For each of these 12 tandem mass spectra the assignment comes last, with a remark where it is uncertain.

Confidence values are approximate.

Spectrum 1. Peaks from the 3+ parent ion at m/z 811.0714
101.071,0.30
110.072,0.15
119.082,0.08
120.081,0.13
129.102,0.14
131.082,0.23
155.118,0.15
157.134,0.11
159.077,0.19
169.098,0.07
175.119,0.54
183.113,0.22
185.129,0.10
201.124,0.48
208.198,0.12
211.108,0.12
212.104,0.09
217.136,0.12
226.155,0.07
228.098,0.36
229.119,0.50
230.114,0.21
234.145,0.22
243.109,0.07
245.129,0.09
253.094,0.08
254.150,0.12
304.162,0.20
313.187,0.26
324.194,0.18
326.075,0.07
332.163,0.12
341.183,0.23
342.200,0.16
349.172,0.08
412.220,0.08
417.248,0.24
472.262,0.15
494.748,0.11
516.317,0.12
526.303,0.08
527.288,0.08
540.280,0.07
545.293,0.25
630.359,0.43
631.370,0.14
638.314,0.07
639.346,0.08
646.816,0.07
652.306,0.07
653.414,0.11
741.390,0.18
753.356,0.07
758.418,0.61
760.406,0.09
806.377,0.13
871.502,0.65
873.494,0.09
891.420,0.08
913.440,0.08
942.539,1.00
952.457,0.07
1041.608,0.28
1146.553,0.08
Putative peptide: SAS[+79.9663]IAQVHDTATQVALQNVIER (90%); alternatively S[+79.9663]ASIAQVHDTATQVALQNVIER (5%)
Modified residues: phosphorylation on S3
Calculated monoisotopic mass: 2430.1904 Da
Cleavages seen: 11 of 21
Source protein: 26S proteasome regulatory subunit RPN2 (rpn-2, Q7S0G3)
Protein positions: 183-204
Taxon: Neurospora crassa
Precursor neutral mass: 2430.192 Da
Order taken from the database: S1-A2, I4-Q13
Peak annotations, assuming the first:
m/z 101.07: immonium Q
m/z 110.07: immonium H
m/z 131.08: a2
m/z 157.13: int IA-CO
m/z 159.08: b2
m/z 175.12: y1
m/z 185.13: int IA
m/z 212.10: int TQ-H2O
m/z 228.10: b3-H3PO4
m/z 230.11: int TQ
m/z 243.11: int QN
m/z 253.09: int HD
m/z 304.16: y2
m/z 313.19: int IAQ
m/z 326.08: b3
m/z 341.18: b4-H3PO4
m/z 412.22: b5-H3PO4
m/z 417.25: y3
m/z 516.32: y4
m/z 540.28: b6-H3PO4
m/z 630.36: y5
m/z 639.35: b7-H3PO4
m/z 646.82: b13-H3PO4++
m/z 741.39: y6-NH3
m/z 758.42: y6
m/z 871.50: y7
m/z 942.54: y8
m/z 1041.61: y9

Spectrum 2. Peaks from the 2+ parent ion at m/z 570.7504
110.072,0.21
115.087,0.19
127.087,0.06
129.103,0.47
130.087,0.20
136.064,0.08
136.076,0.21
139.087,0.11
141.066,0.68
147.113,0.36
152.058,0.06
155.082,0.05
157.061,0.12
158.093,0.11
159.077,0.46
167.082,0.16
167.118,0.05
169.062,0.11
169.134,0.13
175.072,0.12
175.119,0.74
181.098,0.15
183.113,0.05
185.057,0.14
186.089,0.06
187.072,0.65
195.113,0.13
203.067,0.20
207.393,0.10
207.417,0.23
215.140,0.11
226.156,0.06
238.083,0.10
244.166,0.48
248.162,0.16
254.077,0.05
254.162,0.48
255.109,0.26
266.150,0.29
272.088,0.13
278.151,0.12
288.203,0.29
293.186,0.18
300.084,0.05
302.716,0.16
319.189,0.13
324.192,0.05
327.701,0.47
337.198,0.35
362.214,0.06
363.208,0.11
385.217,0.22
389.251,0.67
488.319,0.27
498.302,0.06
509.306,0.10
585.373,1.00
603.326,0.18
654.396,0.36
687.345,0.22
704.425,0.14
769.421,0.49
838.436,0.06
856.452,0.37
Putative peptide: ADSDS[+79.9663]PVTLR (99%)
Modified residues: phosphorylation on S5
Calculated monoisotopic mass: 1139.4860 Da
Cleavages seen: 6 of 9
Source protein: 40S ribosomal protein S24 (NCU07182, Q1K5V9)
Protein positions: 2-11
Taxon: Neurospora crassa
Precursor neutral mass: 1139.486 Da
Order taken from the database: A1-D2, S3-S5
Peak annotations:
m/z 158.09: y1-NH3
m/z 159.08: a2
m/z 169.06: b2-H2O
m/z 175.07: int DS-CO
m/z 175.12: y1
m/z 185.06: int DS-H2O
m/z 187.07: b2
m/z 203.07: int DS
m/z 215.14: int TL
m/z 288.20: y2
m/z 293.19: y5++
m/z 327.70: y6-H3PO4++
m/z 385.22: y7-H3PO4++
m/z 389.25: y3
m/z 488.32: y4
m/z 585.37: y5
m/z 654.40: y6-H3PO4
m/z 769.42: y7-H3PO4
m/z 856.45: y8-H3PO4

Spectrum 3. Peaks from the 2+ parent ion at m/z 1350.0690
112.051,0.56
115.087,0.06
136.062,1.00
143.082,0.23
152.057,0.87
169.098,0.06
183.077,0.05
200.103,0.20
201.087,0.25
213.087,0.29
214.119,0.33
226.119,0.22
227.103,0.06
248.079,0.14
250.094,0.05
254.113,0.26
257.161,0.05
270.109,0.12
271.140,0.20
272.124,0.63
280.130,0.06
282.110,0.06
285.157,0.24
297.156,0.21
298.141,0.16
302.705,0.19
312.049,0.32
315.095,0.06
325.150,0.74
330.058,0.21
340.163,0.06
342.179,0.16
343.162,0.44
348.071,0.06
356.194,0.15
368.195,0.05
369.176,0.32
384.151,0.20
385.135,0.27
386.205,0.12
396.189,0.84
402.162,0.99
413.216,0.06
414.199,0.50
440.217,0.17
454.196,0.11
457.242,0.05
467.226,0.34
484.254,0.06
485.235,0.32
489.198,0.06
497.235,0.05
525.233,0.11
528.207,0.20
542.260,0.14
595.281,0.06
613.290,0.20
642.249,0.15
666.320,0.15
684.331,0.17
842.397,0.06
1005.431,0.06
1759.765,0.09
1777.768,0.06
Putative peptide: EAAAAAQAGTPTTSHS[+79.9663]HQEINGSPDGN (35%); alternatively EAAAAAQAGTPTTSHSHQEINGS[+79.9663]PDGN (25%); alternatively EAAAAAQAGTPTTS[+79.9663]HSHQEINGSPDGN (10%); alternatively EAAAAAQAGTPTT[+79.9663]SHSHQEINGSPDGN (5%)
Precursor neutral mass: 2698.123 Da
Peak annotations, assuming the first:
m/z 115.09: int AA-CO
m/z 143.08: int AA
m/z 183.08: b2-H2O
m/z 200.10: int AQ
m/z 201.09: b2
m/z 213.09: int PD
m/z 214.12: int AAA
m/z 254.11: b3-H2O
m/z 270.11: int PDG
m/z 271.14: int AAQ
m/z 272.12: b3
m/z 285.16: int ING
m/z 325.15: b4-H2O
m/z 342.18: int AAAQ
m/z 343.16: b4
m/z 384.15: y4-H2O
m/z 385.14: y4-NH3
m/z 386.21: a5
m/z 396.19: b5-H2O
m/z 402.16: y4
m/z 414.20: b5
m/z 457.24: a6
m/z 467.23: b6-H2O
m/z 485.24: b6
m/z 489.20: y5
m/z 528.21: y6-H2O
m/z 595.28: b7-H2O
m/z 613.29: b7
m/z 642.25: y7-H2O
m/z 666.32: b8-H2O
m/z 684.33: b8
m/z 842.40: b10
m/z 1759.77: y17-H3PO4

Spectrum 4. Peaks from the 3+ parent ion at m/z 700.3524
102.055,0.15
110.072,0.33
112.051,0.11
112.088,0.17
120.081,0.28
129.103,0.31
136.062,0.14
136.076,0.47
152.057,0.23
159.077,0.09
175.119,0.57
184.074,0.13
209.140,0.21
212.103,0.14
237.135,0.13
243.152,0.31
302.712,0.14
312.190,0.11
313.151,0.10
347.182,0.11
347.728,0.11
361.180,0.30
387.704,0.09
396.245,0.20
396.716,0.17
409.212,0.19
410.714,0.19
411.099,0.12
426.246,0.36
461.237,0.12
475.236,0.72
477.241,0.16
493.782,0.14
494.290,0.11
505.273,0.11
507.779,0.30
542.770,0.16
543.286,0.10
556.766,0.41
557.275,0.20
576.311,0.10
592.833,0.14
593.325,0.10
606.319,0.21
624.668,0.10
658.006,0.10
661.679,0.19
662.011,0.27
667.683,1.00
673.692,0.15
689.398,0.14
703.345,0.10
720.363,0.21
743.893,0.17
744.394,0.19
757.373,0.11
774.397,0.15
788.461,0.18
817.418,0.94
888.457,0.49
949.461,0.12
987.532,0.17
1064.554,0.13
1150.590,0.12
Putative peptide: RRT[+79.9663]VQVEYVAPNTTTQR (99%)
Modified residues: phosphorylation on T3
Calculated monoisotopic mass: 2098.0321 Da
Cleavages seen: 10 of 16
Source protein: non-specific serine/threonine protein kinase (stk-16, V5IQZ8)
Protein positions: 683-699
Taxon: Neurospora crassa
Precursor neutral mass: 2098.035 Da
Order taken from the database: R1-Q5, T14-Q16
Peak annotations:
m/z 102.06: immonium E
m/z 112.09: immonium R-NH3
m/z 136.08: immonium Y
m/z 175.12: y1
m/z 212.10: int PN
m/z 312.19: b5-H3PO4++
m/z 313.15: int PNT
m/z 361.18: b5++
m/z 396.25: b3-H3PO4
m/z 409.21: y7++
m/z 410.71: b6++
m/z 426.25: b7-H3PO4++
m/z 475.24: b7++
m/z 505.27: y4
m/z 507.78: b8-H3PO4++
m/z 556.77: b8++
m/z 592.83: b10-H3PO4++
m/z 606.32: y5
m/z 703.35: b5-H2O
m/z 720.36: y6
m/z 817.42: y7
m/z 888.46: y8
m/z 949.46: b7
m/z 987.53: y9
m/z 1150.59: y10

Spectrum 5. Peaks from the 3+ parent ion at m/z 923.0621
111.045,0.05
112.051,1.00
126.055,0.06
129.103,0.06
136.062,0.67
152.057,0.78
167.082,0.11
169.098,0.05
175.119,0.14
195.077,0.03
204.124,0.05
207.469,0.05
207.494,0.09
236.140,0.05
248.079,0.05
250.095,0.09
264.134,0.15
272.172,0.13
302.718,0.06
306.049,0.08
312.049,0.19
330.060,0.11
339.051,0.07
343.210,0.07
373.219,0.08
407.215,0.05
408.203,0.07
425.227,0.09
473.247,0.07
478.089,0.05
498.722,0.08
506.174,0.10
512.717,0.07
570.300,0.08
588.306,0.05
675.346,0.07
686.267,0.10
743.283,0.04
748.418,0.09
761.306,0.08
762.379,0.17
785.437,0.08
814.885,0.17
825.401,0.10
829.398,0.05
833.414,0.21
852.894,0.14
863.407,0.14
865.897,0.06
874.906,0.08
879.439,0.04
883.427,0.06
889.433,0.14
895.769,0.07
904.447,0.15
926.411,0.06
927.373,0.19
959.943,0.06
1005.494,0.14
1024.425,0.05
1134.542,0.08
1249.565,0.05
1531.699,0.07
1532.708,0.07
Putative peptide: QGRT[+79.9663]PTGPS[+79.9663]PPPANDETAASSTNPTR (80%); alternatively QGRT[+79.9663]PT[+79.9663]GPSPPPANDETAASSTNPTR (10%)
Source protein: Spindle assembly checkpoint component MAD1 (NCU04428, Q7RZ46)
Protein positions: 89-114
Taxon: Neurospora crassa
Precursor neutral mass: 2766.164 Da
Peak annotations, assuming the first:
m/z 175.12: y1
m/z 373.22: y3
m/z 408.20: y8-H2O++
m/z 425.23: b4-H3PO4
m/z 506.17: b4-NH3
m/z 570.30: y5-H2O
m/z 588.31: y5
m/z 675.35: y6
m/z 761.31: b7-NH3
m/z 762.38: y7
m/z 814.89: y16++
m/z 833.41: y8
m/z 863.41: y17++
m/z 904.45: y9
m/z 1005.49: y10
m/z 1134.54: y11
m/z 1249.57: y12
m/z 1531.70: y15
m/z 1532.71: y15 M+1

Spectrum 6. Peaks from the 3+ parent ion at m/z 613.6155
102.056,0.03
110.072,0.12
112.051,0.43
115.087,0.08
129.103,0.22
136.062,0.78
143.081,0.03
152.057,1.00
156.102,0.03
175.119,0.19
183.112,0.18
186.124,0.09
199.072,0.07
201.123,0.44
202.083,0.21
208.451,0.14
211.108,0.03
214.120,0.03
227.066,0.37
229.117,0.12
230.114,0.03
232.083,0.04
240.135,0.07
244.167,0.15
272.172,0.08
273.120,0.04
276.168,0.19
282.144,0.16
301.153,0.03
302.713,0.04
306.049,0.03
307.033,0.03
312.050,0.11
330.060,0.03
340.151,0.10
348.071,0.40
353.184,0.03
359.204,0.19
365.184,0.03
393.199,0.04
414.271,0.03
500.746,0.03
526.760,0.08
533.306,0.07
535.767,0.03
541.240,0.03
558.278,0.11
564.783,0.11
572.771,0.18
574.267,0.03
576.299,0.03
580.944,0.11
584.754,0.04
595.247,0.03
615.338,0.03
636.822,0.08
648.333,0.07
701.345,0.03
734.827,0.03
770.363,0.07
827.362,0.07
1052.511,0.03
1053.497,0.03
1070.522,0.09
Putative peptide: EVAASNVSGGESRPSS[+79.9663]PK (75%); alternatively EVAASNVSGGESRPS[+79.9663]SPK (10%)
Source protein: histidine kinase (NCU01823, Q7RWB9)
Protein positions: 2445-2462
Taxon: Neurospora crassa
Precursor neutral mass: 1837.825 Da
Peak annotations, assuming the first:
m/z 102.06: a1
m/z 129.10: y1-H2O
m/z 201.12: a2
m/z 211.11: b2-H2O
m/z 229.12: b2
m/z 244.17: y2
m/z 282.14: b3-H2O
m/z 353.18: b4-H2O
m/z 535.77: y11-H3PO4++
m/z 541.24: y10++
m/z 580.94: p-H3PO4+++
m/z 584.75: y11++
m/z 595.25: y5
m/z 734.83: y14++
m/z 1070.52: y11-H3PO4

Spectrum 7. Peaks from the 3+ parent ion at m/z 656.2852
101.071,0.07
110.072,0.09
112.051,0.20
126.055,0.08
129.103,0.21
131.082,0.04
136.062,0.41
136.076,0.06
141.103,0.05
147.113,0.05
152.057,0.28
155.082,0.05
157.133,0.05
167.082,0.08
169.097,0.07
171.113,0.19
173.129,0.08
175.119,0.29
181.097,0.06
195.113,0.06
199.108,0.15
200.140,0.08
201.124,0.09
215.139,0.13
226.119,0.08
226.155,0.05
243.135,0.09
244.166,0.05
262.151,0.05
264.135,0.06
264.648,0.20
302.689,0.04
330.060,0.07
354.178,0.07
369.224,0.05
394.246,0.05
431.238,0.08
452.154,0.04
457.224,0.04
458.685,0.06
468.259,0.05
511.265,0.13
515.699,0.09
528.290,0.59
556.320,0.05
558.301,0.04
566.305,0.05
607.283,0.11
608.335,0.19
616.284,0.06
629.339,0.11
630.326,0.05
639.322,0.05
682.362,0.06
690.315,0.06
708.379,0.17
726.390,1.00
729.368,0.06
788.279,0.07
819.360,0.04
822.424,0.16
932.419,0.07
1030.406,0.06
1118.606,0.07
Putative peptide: IES[+79.9663]THS[+79.9663]AQNLPTPGAQR (45%); alternatively IEST[+79.9663]HS[+79.9663]AQNLPTPGAQR (30%); alternatively IES[+79.9663]T[+79.9663]HSAQNLPTPGAQR (20%)
Source protein: Phospholipid-transporting ATPase (NCU07443, Q7SF11)
Protein positions: 1504-1520
Taxon: Neurospora crassa
Precursor neutral mass: 1965.834 Da
Peak annotations, assuming the first:
m/z 101.07: immonium Q
m/z 110.07: immonium H
m/z 155.08: int PG
m/z 171.11: int PT-CO
m/z 175.12: y1
m/z 181.10: int PT-H2O
m/z 199.11: int PT
m/z 215.14: a2
m/z 226.12: int PGA
m/z 243.14: b2
m/z 264.65: y5++
m/z 354.18: int PGAQ
m/z 431.24: y4
m/z 458.69: b8-H3PO4++
m/z 468.26: y9-H2O++
m/z 511.27: y5-NH3
m/z 515.70: b9-H3PO4++
m/z 528.29: y5
m/z 629.34: y6
m/z 708.38: y7-H2O
m/z 726.39: y7
m/z 1030.41: b9-H3PO4

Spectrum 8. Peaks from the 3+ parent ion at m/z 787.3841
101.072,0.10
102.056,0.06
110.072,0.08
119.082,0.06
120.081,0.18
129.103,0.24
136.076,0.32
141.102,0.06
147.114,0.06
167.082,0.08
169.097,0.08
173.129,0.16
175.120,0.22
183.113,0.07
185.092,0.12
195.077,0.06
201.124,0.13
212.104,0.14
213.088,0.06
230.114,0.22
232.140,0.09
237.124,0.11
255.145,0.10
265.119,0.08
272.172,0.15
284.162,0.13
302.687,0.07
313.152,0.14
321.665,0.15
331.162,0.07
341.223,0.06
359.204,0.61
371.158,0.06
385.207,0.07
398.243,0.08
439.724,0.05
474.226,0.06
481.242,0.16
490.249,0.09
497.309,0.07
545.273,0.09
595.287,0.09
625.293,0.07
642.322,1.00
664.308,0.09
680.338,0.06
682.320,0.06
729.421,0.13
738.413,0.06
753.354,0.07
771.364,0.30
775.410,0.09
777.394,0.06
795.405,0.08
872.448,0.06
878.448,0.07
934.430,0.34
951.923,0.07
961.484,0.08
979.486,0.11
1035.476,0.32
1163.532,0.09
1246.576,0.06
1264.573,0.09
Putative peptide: KSS[+79.9663]IVSITTVTQTYEPADSPR (50%); alternatively KS[+79.9663]SIVSITTVTQTYEPADSPR (50%)
Source protein: Orotidine 5'-phosphate decarboxylase (pyr-4, P05035)
Protein positions: 207-227
Taxon: Neurospora crassa
Precursor neutral mass: 2359.130 Da
Peak annotations, assuming the first:
m/z 101.07: immonium Q
m/z 102.06: immonium E
m/z 136.08: immonium Y
m/z 141.10: int PA-CO
m/z 167.08: int SP-H2O
m/z 169.10: int PA
m/z 173.13: int SI-CO
m/z 175.12: y1
m/z 183.11: int SI-H2O
m/z 185.09: int SP
m/z 201.12: int SI
m/z 212.10: int TQ-H2O
m/z 230.11: int TQ
m/z 237.12: int TY-CO
m/z 255.15: y2-NH3
m/z 265.12: int TY
m/z 272.17: y2
m/z 313.15: y6-NH3++
m/z 321.67: y6++
m/z 331.16: int TQT
m/z 359.20: y3
m/z 371.16: int PADS
m/z 398.24: b4-H3PO4
m/z 439.72: b8-H2O++
m/z 474.23: y4
m/z 490.25: b9-H2O++
m/z 497.31: b5-H3PO4
m/z 545.27: y5
m/z 595.29: b5
m/z 625.29: y6-NH3
m/z 642.32: y6
m/z 664.31: b6-H2O
m/z 682.32: b6
m/z 753.35: y7-H2O
m/z 771.36: y7
m/z 777.39: b7-H2O
m/z 795.41: b7
m/z 878.45: b8-H2O
m/z 934.43: y8
m/z 979.49: b9-H2O
m/z 1035.48: y9
m/z 1163.53: y10
m/z 1246.58: y11-H2O
m/z 1264.57: y11

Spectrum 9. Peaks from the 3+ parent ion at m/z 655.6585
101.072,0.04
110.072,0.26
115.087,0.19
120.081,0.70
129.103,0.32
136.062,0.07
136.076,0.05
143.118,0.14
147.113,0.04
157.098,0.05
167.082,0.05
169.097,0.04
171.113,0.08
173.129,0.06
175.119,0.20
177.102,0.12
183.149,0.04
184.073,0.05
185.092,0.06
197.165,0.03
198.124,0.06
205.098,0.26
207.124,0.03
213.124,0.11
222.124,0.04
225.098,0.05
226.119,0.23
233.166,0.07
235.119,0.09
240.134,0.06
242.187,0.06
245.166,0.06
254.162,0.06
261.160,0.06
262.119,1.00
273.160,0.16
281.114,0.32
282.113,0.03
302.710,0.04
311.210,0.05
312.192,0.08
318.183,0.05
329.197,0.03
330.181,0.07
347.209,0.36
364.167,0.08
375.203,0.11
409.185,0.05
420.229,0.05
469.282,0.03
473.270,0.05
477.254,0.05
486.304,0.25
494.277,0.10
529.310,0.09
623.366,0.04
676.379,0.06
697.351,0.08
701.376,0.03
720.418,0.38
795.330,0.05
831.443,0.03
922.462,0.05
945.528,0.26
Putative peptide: KIS[+79.9663]PSDSPQPQPHPTLR (95%)
Modified residues: phosphorylation on S3
Calculated monoisotopic mass: 1963.9517 Da
Cleavages seen: 8 of 16
Source protein: FKH1 (NCU00019, Q7RY86)
Protein positions: 461-477
Taxon: Neurospora crassa
Precursor neutral mass: 1963.954 Da
Order taken from the database: K1-I2, P4-S7, P8-Q9, P10-Q11, P14-L16
Peak annotations:
m/z 101.07: immonium Q
m/z 110.07: immonium H
m/z 175.12: y1
m/z 205.10: b3++
m/z 242.19: b2
m/z 311.21: b3-H3PO4
m/z 312.19: int PTL
m/z 409.19: b3
m/z 469.28: y4-NH3
m/z 473.27: y8++
m/z 486.30: y4
m/z 623.37: y5
m/z 697.35: b7-H3PO4
m/z 720.42: y6
m/z 795.33: b7
m/z 831.44: y7-NH3
m/z 922.46: b9-H3PO4
m/z 945.53: y8

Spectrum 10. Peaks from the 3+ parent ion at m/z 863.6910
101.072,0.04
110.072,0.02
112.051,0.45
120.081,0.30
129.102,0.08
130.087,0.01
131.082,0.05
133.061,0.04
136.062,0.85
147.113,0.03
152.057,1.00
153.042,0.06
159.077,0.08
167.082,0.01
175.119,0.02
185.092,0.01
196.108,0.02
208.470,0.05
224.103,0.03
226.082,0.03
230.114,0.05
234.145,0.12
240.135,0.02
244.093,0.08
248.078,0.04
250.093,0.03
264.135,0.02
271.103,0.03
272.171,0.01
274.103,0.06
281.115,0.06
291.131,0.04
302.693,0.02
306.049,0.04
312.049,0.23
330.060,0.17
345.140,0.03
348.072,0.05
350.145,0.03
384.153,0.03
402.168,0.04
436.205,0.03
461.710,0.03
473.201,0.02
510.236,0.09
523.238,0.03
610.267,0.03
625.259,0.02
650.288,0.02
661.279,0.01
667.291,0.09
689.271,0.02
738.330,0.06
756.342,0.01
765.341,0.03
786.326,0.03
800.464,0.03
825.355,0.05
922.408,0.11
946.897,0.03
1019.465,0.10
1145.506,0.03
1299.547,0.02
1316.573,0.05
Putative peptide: SADQSTAGDTQIGNGS[+79.9663]PPSAGSSSDSK (98%)
Modified residues: phosphorylation on S16
Calculated monoisotopic mass: 2588.0511 Da
Cleavages seen: 14 of 26
Source protein: Protein phosphatase 2C isoform beta (NCU00434, Q7RXS5)
Protein positions: 53-79
Taxon: Neurospora crassa
Precursor neutral mass: 2588.051 Da
Order taken from the database: S1-A2, S5-A7, G8-S16, S24-D25
Peak annotations:
m/z 101.07: immonium Q
m/z 129.10: y1-H2O
m/z 130.09: y1-NH3
m/z 131.08: a2
m/z 147.11: y1
m/z 159.08: b2
m/z 230.11: int TAG
m/z 234.15: y2
m/z 244.09: int AGD
m/z 274.10: b3
m/z 345.14: int DTQ
m/z 384.15: b4-H2O
m/z 402.17: b4
m/z 436.21: y4
m/z 461.71: y10++
m/z 510.24: y11++
m/z 523.24: y5
m/z 610.27: y6
m/z 661.28: b7
m/z 667.29: y7
m/z 738.33: y8
m/z 825.36: y9
m/z 922.41: y10
m/z 1019.47: y11
m/z 1145.51: y13-H3PO4
m/z 1316.57: y15-H3PO4

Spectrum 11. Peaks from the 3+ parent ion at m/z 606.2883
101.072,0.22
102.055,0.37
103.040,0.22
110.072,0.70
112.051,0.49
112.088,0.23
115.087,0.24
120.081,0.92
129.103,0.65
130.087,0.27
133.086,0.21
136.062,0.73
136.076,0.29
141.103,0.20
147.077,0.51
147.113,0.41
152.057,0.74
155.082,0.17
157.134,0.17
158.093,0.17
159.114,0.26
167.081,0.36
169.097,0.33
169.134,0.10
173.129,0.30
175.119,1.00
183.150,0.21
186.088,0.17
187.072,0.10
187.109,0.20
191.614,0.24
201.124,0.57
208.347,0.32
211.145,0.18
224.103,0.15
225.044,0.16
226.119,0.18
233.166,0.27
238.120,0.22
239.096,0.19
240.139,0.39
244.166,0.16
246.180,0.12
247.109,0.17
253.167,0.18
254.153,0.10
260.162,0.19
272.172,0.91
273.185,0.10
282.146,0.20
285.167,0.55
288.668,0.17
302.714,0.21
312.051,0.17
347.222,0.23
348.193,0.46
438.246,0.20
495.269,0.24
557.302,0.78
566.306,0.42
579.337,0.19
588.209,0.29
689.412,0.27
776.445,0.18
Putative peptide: RQPPPLSLS[+79.9663]PAGPS[+79.9663]PR (90%); alternatively RQPPPLS[+79.9663]LSPAGPS[+79.9663]PR (5%)
Modified residues: phosphorylation on S9 and phosphorylation on S14
Calculated monoisotopic mass: 1815.8434 Da
Cleavages seen: 8 of 15
Source protein: Tetratricopeptide repeat protein 15 (NCU04498, V5IP18)
Protein positions: 103-118
Taxon: Neurospora crassa
Precursor neutral mass: 1815.843 Da
Order taken from the database: R1-Q2, L8-S14
Peak annotations, assuming the first:
m/z 101.07: immonium Q
m/z 112.09: immonium R-NH3
m/z 158.09: y1-NH3
m/z 175.12: y1
m/z 191.61: b3++
m/z 226.12: int PAG
m/z 240.14: b4++
m/z 272.17: y2
m/z 285.17: b2
m/z 288.67: b5++
m/z 438.25: y4-H3PO4
m/z 495.27: y5-H3PO4
m/z 566.31: y6-H3PO4
m/z 689.41: b6
m/z 776.45: b7

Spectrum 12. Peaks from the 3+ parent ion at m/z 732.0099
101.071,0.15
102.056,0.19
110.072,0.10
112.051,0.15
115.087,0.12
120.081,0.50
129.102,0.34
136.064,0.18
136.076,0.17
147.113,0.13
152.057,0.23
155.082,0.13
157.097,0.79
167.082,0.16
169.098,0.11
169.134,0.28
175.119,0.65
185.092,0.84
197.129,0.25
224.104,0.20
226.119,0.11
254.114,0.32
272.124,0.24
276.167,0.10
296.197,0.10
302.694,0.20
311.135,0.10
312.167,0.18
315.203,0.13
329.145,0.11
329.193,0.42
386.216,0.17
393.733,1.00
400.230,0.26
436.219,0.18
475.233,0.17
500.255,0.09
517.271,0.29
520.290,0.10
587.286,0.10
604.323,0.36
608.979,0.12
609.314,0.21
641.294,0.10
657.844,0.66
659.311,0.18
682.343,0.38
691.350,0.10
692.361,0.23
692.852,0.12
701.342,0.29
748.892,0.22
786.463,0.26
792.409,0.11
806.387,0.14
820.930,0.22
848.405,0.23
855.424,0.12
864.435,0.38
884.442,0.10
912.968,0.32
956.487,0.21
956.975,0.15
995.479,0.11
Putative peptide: SPSPSGSLS[+79.9663]PSSAADLRPSSAR (99%)
Modified residues: phosphorylation on S9
Calculated monoisotopic mass: 2193.0063 Da
Cleavages seen: 7 of 21
Source protein: C2H2 type zinc finger domain-containing protein (NCU07952, Q7S932)
Protein positions: 408-429
Taxon: Neurospora crassa
Precursor neutral mass: 2193.008 Da
Order taken from the database: S1-P2, P4-S9, S11-D15, L16-R17, P18-A21
Peak annotations:
m/z 157.10: a2
m/z 167.08: b2-H2O
m/z 175.12: y1
m/z 185.09: b2
m/z 254.11: b3-H2O
m/z 272.12: b3
m/z 329.15: int SPSG
m/z 393.73: y7++
m/z 517.27: y5
m/z 609.31: y12++
m/z 657.84: y13++
m/z 748.89: y15-H3PO4++
m/z 786.46: y7
m/z 792.41: y16-H3PO4++
m/z 864.44: y18-H3PO4++
m/z 912.97: y19-H3PO4++
m/z 956.49: y20-H3PO4++

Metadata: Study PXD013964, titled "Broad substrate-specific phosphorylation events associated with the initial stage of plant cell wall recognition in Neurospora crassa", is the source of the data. Organism: Neurospora crassa. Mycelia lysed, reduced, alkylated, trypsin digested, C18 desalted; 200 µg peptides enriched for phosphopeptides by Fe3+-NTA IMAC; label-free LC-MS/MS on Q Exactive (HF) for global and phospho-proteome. Proteins were cut into peptides with trypsin.